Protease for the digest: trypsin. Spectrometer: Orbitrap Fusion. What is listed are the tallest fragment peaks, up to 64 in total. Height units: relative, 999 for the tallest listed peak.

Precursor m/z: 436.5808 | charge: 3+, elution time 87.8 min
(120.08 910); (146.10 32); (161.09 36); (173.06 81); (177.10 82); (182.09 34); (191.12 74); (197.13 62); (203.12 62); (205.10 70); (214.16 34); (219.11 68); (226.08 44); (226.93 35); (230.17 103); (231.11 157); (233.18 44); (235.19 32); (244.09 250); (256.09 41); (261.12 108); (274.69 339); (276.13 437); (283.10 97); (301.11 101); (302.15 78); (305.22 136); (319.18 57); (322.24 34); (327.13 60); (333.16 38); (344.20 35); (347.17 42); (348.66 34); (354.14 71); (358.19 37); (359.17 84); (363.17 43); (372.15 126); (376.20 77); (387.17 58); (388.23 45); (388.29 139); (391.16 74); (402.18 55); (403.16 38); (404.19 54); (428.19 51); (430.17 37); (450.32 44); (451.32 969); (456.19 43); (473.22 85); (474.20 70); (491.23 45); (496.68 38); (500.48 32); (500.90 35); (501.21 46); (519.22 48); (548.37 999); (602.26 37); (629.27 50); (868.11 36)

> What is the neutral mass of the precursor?
1306.721 Da = 3 × (m/z − 1.00728).

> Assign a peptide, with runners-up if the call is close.
#1 AGFAGDQIPK[TMTpro] | 99%

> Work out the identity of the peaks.
451.32: y1, 548.37: y2, 274.69: y2(2+), 276.13: b3, 347.17: b4, 404.19: b5, 519.22: b6, 501.21: b6-H2O, 629.27: b7-H2O, 319.18: a4, 376.20: a5, 491.23: a6, 173.06: internal-GD, 177.10: internal-GF-CO, 191.12: internal-FA-CO, 205.10: internal-GF, 219.11: internal-FA, 244.09: internal-DQ, 301.11: internal-GDQ, 333.16: internal-GFAG, 372.15: internal-AGDQ, 391.16: internal-FAGD, 120.08: imm F, 305.22: whole tag